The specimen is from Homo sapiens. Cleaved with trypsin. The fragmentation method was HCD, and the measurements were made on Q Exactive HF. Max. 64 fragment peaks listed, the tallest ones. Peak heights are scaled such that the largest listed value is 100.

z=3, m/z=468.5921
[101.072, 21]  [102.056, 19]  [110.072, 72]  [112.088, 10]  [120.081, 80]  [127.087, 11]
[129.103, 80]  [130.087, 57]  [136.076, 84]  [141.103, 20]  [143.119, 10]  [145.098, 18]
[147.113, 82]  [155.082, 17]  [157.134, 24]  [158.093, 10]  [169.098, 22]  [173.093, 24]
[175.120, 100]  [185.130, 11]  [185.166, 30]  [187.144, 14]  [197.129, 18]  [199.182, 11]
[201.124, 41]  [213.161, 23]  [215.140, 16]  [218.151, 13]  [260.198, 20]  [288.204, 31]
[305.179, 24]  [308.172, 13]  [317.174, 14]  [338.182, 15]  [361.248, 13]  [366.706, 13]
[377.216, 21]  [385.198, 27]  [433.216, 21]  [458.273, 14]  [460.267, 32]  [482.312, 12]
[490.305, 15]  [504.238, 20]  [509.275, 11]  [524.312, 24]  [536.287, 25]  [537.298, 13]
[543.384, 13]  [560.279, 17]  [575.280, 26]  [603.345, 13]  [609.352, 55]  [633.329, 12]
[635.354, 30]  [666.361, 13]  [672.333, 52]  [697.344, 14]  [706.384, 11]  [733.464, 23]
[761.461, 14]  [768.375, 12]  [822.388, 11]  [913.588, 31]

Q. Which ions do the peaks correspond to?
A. 147.113 [y1], 218.151 [y2], 603.345 [y6], 458.273 [y9²⁺], 213.161 [b2], 560.279 [b5], 129.103 [y1-H2O], 130.087 [y1-NH3], 201.124 [y2-NH3], 185.166 [a2], 101.072 [imm(Q)], 102.056 [imm(E)]

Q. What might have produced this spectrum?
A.
* IVM[+15.9949]EAIQQASVAK: 99%
Further peaks fit a co-eluting peptide: GIHVEVPPAEAER, charge 3, m/z 468.58; its peaks: 175.120 [y1], 308.172 [b3], 536.287 [b5], 575.280 [y5], 635.354 [b6], 672.333 [y6]